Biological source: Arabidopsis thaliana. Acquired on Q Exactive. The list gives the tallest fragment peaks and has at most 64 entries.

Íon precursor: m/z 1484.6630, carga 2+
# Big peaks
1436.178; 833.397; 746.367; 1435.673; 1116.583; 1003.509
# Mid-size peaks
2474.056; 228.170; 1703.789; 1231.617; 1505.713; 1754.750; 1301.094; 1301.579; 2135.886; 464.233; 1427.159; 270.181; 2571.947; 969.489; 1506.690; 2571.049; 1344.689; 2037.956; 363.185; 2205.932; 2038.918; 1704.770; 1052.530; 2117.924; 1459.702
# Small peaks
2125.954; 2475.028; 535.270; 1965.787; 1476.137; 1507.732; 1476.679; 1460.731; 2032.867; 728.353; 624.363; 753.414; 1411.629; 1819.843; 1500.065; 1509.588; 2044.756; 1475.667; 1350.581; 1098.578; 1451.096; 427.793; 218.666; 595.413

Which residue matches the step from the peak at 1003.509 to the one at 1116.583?
With a residue mass of 113.084, leucine or isoleucine (L/I) matches the gap of 113.074.

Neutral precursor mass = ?
It is 2967.311 Da, since (m/z − 1.00728) × 2 gives that value.

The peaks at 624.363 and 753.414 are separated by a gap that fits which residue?
Spacing 129.051 -> glutamate (E), residue mass 129.043.

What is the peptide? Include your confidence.
GIVKPEESET(+79.97)DEDDLDLGISPNATSEK (probable)

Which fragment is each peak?
ion	m/z
VK internal	228.170
b3	270.181
y3	363.185
y4	464.233
y5	535.270
b6	624.363
y7-H2O	728.353
y7	746.367
b7	753.414
y8	833.397
b9	969.489
y10	1003.509
b10-H3PO4	1052.530
y11-H2O	1098.578
y11	1116.583
y12	1231.617
y24-H3PO4++	1301.094
y24-H3PO4++ isotope	1301.579
y13	1344.689
b26++	1411.629
precursor-H3PO4++	1435.673
precursor-H3PO4++ isotope	1436.178
y14	1459.702
precursor-H2O++	1475.667
precursor-NH3++	1476.137
b13	1509.588
y16	1703.789
y16 isotope	1704.770
b16-H3PO4	1754.750
b17	1965.787
b19-H3PO4	2037.956
b19-H2O	2117.924
b19	2135.886
b20-NH3	2205.932
y23	2571.049